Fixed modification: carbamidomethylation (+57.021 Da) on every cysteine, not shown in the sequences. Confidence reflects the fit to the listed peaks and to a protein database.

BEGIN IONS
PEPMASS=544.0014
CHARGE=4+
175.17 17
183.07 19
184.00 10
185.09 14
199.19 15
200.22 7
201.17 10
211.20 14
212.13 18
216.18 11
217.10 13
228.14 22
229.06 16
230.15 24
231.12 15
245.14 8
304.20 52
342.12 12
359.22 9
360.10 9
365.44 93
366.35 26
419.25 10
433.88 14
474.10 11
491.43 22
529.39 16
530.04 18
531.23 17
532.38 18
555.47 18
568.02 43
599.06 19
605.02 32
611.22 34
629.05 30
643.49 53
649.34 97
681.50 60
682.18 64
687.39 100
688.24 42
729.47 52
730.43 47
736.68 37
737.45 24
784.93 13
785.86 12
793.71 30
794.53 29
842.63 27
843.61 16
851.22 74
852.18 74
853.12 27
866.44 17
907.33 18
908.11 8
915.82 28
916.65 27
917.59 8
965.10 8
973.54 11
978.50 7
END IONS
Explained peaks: [(687.39, "y(17) 3+"), (649.34, "y(16) 3+"), (852.18, "y(14) 2+"), (304.20, "y(2)"), (736.68, "y(12) 2+"), (228.14, "b(2)"), (532.38, "y(4) or b(9) 2+"), (175.17, "y(1)"), (211.20, "b(2)-NH3"), (342.12, "b(3)"), (973.54, "y(16) 2+"), (419.25, "y(3)")]
Best candidate: INNEDN[Deamidated]SQFKDHPTLN[Deamidated]ER
How sure: long shot, 25%
Alternative assignments: INNEDN[Deamidated]SQ[Deamidated]FKDHPTLNER - long shot, 20%; INNEDNSQ[Deamidated]FKDHPTLN[Deamidated]ER - long shot, 15%; INN[Deamidated]EDNSQFKDHPTLN[Deamidated]ER - long shot, 10%
Precursor neutral mass: 2171.976 Da

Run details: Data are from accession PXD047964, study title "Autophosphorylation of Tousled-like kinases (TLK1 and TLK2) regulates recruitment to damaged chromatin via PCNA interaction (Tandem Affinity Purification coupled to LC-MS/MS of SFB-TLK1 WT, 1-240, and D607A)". Sample: Homo sapiens. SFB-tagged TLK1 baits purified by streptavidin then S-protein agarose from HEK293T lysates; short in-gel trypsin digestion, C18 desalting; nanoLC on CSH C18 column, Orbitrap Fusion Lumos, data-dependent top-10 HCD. Sample conditions: strain: HEK293T; material: cells; treatment: tandem affinity purification with SFB-TLK1 bait; extract: streptavidin and S-protein affinity purified complexes. For digestion, trypsin was used. Mass spectrometer: Orbitrap Fusion Lumos. MS2 resolution: low (0.5 m/z tolerance).